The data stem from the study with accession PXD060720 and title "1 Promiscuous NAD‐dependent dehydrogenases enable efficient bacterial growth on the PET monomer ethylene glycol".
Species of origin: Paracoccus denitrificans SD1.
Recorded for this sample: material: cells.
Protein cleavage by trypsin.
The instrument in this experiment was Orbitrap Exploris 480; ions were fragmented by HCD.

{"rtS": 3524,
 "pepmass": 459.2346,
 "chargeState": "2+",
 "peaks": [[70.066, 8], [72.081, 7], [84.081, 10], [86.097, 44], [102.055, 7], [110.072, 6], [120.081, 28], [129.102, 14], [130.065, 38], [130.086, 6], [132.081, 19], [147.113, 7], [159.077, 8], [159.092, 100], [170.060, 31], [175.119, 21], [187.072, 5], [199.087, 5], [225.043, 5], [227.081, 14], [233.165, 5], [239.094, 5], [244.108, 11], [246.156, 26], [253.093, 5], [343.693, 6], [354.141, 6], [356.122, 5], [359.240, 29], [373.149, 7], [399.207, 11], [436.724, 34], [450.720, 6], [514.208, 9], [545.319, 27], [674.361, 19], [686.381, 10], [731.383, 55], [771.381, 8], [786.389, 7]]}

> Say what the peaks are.
y1 +R = 175.119; y2 +A = 246.156; y3 +L = 359.240; y4 +W = 545.319; y5 +E = 674.361; y6 +G = 731.383; b2 +WG = 244.108; b3 +E = 373.149; p-NH3²⁺ = 450.720; int. GE-CO = 159.077; int. GE = 187.072; imm(L/I) = 86.097; imm(E) = 102.055; imm(W) = 159.092

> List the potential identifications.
{"WGEWLAR": "almost certain"}

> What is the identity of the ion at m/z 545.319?
The ion observed at m/z 545.319 is y4. It represents the last 4 residues (WLAR), charge 1+.

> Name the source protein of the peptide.
Poly(R)-hydroxyalkanoic acid synthase, class I (Pden_0958, A1B0M5), residues 740 to 746.

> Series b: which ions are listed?
b2 and b3.